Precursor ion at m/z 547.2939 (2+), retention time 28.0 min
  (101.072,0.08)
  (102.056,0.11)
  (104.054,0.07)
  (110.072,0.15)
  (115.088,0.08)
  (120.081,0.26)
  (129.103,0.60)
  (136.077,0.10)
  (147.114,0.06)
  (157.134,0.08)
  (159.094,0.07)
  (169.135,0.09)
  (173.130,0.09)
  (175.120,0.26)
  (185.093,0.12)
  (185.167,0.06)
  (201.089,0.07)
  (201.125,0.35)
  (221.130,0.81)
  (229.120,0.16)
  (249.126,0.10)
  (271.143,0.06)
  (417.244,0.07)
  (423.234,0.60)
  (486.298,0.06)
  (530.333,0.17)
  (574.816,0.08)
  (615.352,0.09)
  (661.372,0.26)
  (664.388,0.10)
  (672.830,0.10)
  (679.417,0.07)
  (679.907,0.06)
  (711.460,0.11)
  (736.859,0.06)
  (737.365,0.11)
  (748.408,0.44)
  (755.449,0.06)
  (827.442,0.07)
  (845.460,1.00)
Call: TFPSMLIER
P(correct): 99%
Matched intensity: 59%
Bonds covered: 6 of 8
Protein's organism: Acididesulfobacillus acetoxydans
Identified fragments:
  (101.072,0.08) n/a
  (102.056,0.11) Imm-E
  (104.054,0.07) Imm-M
  (110.072,0.15) n/a
  (115.088,0.08) n/a
  (120.081,0.26) Imm-F
  (129.103,0.60) n/a
  (136.077,0.10) n/a
  (147.114,0.06) n/a
  (157.134,0.08) n/a
  (159.094,0.07) n/a
  (169.135,0.09) n/a
  (173.130,0.09) n/a
  (175.120,0.26) y1
  (185.093,0.12) int. PS
  (185.167,0.06) n/a
  (201.089,0.07) n/a
  (201.125,0.35) n/a
  (221.130,0.81) a2
  (229.120,0.16) n/a
  (249.126,0.10) b2
  (271.143,0.06) n/a
  (417.244,0.07) y3
  (423.234,0.60) y7++
  (486.298,0.06) n/a
  (530.333,0.17) y4
  (574.816,0.08) n/a
  (615.352,0.09) n/a
  (661.372,0.26) y5
  (664.388,0.10) n/a
  (672.830,0.10) n/a
  (679.417,0.07) n/a
  (679.907,0.06) n/a
  (711.460,0.11) n/a
  (736.859,0.06) n/a
  (737.365,0.11) n/a
  (748.408,0.44) y6
  (755.449,0.06) n/a
  (827.442,0.07) y7-H2O
  (845.460,1.00) y7

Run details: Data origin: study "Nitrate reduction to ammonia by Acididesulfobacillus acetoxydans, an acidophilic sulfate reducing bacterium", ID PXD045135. Sample species: Acididesulfobacillus acetoxydans. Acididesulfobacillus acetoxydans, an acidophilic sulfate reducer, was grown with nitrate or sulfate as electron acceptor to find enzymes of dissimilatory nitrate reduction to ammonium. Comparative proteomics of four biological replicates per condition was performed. Experimental condition: strain: DSM 29876; material: cells; medium: anoxic basal medium with glycerol and yeast extract; time: mid-exponential phase; treatment: nitrate as electron acceptor (20 mM nitrate). The proteins underwent trypsin digestion. Instrument = Orbitrap Exploris 480; fragmentation = HCD.